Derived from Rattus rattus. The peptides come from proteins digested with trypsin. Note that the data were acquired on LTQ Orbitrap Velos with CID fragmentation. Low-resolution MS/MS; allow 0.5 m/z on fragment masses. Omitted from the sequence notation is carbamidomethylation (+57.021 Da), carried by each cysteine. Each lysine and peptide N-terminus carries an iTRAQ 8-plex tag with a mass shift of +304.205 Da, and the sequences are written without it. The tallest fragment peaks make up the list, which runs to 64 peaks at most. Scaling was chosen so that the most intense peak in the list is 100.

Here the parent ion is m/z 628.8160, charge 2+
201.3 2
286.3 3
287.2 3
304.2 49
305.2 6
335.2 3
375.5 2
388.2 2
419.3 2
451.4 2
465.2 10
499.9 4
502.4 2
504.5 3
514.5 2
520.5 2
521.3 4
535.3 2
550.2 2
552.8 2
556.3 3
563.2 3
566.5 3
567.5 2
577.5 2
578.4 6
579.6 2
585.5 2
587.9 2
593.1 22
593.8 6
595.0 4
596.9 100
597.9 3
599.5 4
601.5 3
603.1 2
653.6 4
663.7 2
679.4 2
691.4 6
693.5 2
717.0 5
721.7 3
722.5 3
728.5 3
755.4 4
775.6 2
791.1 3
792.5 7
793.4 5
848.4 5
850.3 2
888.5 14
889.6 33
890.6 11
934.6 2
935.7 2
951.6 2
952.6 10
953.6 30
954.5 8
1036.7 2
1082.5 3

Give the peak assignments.
304.2 y2 +ER
419.3 y3 +D
679.4 y5 +LM(ox)
792.5 y6 +I
465.2 b1 +C
578.4 b2 +I
691.4 b3 +L
953.6 b5 +M(ox)D
1082.5 b6 +E
286.3 y2-H2O
550.2 a2
954.5 b5+i

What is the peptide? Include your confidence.
CILM(ox)DER
Confidence: 0.99
Lower-ranked matches: none